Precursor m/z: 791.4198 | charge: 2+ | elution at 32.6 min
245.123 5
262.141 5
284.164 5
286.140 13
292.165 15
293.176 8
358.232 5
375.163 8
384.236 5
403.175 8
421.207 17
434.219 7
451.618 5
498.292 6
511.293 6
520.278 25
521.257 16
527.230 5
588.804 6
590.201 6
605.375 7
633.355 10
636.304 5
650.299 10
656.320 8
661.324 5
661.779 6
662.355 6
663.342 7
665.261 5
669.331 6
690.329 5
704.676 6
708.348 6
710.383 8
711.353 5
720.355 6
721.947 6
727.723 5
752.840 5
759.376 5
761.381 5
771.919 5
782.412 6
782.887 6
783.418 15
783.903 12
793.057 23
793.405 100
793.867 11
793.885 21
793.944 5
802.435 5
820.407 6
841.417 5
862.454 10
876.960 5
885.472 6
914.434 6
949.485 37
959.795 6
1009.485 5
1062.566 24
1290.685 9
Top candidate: YKEVLSVLESATDK
Estimated confidence: confident
PTMs: none
Chemical formula: C70H116N16O25
Precursor mass error: -3.0 ppm
Intensity explained: 31%
Backbone bonds with an ion: 9 of 13
Explained peaks: y(2)+ at 262.141, b(2)+ at 292.165, b(3)+ at 421.207, y(4)+ at 434.219, b(4)+ at 520.278, y(5)+ at 521.257, b(5)+ at 633.355, y(6)+ at 650.299, prec-H2O++ at 782.412, b(7)-NH3+ at 802.435, y(8)+ at 862.454, y(9)+ at 949.485, y(10)+ at 1062.566, y(12)+ at 1290.685

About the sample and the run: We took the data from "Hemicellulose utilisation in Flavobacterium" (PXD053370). The sample under study is from Flavobacterium sp. F52. Recorded for this sample: strain: DSM2064 (UW101); material: whole cells; medium: minimal A medium with xyloglucan. The proteins were cleaved with trypsin. The experiment used Orbitrap Fusion as its mass spectrometer.